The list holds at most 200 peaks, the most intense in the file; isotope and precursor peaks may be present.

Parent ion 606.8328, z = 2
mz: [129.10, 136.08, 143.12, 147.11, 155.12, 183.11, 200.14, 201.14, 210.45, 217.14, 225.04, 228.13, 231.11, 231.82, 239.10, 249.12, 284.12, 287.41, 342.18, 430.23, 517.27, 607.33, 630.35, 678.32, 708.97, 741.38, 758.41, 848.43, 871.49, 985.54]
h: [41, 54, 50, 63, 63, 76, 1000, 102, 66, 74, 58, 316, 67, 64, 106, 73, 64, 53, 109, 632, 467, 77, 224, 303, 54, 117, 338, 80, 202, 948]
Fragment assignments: y1-H2O (129.10) | y1 (147.11) | a2 (200.14) | a2 iso1 (201.14) | b2 (228.13) | internal PGE (284.12) | b3 (342.18) | y4 (430.23) | y5 (517.27) | y6 (630.35) | y7-NH3 (741.38) | y7 (758.41) | y8 (871.49) | y9 (985.54)
Proposed peptides:
* NINLQISPGEK (prob. 99%)
Modified residues: none
Precursor error: +0.0 ppm
Backbone bonds with an ion: 7 of 10
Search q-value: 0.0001
Protein's organism: Trichoplusia ni
Observed mass: 1211.651 Da

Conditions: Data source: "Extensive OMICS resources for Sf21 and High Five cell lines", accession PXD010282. Organisms in this study: Spodoptera frugiperda and Trichoplusia ni. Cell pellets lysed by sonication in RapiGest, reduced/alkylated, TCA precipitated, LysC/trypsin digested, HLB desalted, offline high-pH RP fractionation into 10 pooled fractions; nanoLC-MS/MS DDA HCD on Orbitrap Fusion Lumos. The sample: strain: High Five; material: cells; extract: tryptic peptides, high pH reversed-phase prefractionated; method: MaxQuant Andromeda peak list, HCD FTMS. Proteolysis: trypsin. The software merged each recognised isotope cluster into one peak at charge 1.